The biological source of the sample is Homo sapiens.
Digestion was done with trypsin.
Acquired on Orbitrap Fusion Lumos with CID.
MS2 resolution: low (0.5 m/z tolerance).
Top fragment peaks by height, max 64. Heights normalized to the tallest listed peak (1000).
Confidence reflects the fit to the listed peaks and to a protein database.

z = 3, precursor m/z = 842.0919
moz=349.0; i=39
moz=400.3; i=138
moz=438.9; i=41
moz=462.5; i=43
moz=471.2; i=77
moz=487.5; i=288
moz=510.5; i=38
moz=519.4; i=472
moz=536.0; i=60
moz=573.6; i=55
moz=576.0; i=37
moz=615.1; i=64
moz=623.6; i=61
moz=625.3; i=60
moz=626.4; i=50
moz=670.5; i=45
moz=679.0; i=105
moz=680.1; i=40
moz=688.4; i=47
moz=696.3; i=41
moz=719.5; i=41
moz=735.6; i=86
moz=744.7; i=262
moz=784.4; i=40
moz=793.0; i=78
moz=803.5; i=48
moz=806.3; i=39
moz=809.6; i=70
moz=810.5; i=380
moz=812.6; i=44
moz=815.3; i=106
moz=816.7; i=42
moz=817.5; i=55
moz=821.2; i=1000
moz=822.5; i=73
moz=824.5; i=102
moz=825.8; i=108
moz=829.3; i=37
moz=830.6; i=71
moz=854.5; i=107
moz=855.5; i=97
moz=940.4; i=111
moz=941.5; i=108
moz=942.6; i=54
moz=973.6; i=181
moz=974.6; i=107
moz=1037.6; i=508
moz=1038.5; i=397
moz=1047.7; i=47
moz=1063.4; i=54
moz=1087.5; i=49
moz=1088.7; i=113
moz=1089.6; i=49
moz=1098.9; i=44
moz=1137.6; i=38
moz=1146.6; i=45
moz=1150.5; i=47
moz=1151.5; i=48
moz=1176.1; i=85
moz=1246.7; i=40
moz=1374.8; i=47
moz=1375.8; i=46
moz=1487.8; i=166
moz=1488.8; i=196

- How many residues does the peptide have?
  20 amino acid residues.

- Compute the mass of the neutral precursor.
  2523.254 Da, obtained as 3 × (m/z − 1.00728).

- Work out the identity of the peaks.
  400.3 b2
519.4 y8++
576.0 y9++
625.3 b4
679.0 b11-H2O++
696.3 y5
735.6 b12-H2O++
744.7 b12++
854.5 b6
940.4 y7
1037.6 y8
1038.5 y8 isotope
1047.7 b17++
1088.7 b8
1150.5 y9
1176.1 b19++
1246.7 b10
1374.8 b11
1375.8 b11 isotope
1487.8 b12

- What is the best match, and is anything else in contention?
  1) (+229.16)-VAPQNDSFGTQLPPM(+15.99)HQQQR [very high]

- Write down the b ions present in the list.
  b2, b4, b6, b8, b10, b11, b12, b17 and b19.

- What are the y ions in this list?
  y5, y7, y8 and y9.